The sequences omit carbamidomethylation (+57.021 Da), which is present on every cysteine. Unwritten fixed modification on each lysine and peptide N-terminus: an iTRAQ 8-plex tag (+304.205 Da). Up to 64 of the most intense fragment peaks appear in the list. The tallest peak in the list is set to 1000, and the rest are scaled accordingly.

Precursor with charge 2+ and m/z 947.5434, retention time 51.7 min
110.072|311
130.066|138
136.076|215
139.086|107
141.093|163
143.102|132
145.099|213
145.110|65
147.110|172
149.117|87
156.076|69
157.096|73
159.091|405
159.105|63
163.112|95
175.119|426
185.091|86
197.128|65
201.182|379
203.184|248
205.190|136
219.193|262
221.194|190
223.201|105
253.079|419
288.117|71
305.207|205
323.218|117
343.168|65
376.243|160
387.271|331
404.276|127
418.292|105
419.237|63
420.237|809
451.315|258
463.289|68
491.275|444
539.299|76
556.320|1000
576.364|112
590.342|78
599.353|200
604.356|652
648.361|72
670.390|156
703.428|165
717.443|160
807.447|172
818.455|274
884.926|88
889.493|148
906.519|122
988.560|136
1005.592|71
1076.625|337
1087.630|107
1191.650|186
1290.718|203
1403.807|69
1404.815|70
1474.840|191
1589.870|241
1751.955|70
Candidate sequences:
1) DAIVDAVVHAPDLVR [99%]
Monoisotopic mass: 1893.0627 Da; Precursor error: +5.1 ppm; Share of listed intensity explained: 46%; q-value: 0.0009; Protein's organism: Penaeus vannamei; Order not fixed by the main ion series: P11-D12, L13-V14
Peak annotations:
| m/z | ion |
|---|---|
| 110.072 | H immonium |
| 175.119 | y1 |
| 387.271 | y3 |
| 420.237 | b1 |
| 463.289 | a2 |
| 491.275 | b2 |
| 576.364 | a3 |
| 599.353 | y5 |
| 604.356 | b3 |
| 648.361 | b10 2+ |
| 670.390 | y6 |
| 703.428 | b4 |
| 807.447 | y7 |
| 818.455 | b5 |
| 889.493 | b6 |
| 906.519 | y8 |
| 988.560 | b7 |
| 1005.592 | y9 |
| 1076.625 | y10 |
| 1087.630 | b8 |
| 1191.650 | y11 |
| 1290.718 | y12 |
| 1403.807 | y13 |
| 1404.815 | y13 isotope |
| 1474.840 | y14 |

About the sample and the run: Species sampled: Penaeus vannamei. The sample: material: hepatopancreas; treatment: white spot syndrome virus infection; time: 12 h post infection. enzyme=trypsin. MS instrument: Q Exactive HF.